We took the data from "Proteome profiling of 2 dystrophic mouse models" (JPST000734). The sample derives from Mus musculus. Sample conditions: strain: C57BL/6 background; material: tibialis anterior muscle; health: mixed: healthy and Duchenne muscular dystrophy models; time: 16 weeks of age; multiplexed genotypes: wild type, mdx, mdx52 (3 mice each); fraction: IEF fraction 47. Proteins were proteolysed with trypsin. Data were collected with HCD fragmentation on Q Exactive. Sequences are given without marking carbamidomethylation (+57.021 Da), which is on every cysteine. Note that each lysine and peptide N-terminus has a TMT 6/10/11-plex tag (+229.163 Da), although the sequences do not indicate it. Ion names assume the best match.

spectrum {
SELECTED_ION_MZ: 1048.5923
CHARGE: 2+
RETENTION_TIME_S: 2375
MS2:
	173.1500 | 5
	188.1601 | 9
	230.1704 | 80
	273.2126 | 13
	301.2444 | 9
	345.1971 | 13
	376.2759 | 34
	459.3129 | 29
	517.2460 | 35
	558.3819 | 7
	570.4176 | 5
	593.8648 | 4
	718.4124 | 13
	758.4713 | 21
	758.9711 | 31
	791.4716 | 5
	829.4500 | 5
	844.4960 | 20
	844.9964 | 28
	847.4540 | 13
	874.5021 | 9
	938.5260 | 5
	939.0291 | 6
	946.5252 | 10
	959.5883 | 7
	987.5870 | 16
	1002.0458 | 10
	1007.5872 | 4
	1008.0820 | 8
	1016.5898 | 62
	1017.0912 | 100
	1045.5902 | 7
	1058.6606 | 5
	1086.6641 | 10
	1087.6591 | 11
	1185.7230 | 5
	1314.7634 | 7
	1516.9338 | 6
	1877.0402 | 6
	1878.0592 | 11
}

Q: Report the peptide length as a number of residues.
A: 12 residues in total.

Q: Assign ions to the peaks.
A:
* 376.2759 = y1
* 345.1971 = b1
* 517.2460 = b3
* 874.5021 = b4
* 987.5870 = b5
* 1086.6641 = b6
* 1185.7230 = b7
* 1314.7634 = b8
* 459.3129 = y2-CH4SO
* 558.3819 = y3-CH4SO
* 718.4124 = y4-CH4SO
* 847.4540 = y5-CH4SO
* 946.5252 = y6-CH4SO
* 1045.5902 = y7-CH4SO
* 959.5883 = a5
* 1058.6606 = a6
* 1016.5898 = precursor-CH4SO^2
* 230.1704 = whole tag
* 1017.0912 = precursor-CH4SO^2+i
* 1087.6591 = b6+i

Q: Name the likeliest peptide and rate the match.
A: DGDKLVVECVM[Oxidation]K [secure]

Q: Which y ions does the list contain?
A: y1.

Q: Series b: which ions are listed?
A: b1, b3, b4, b5, b6, b7 and b8.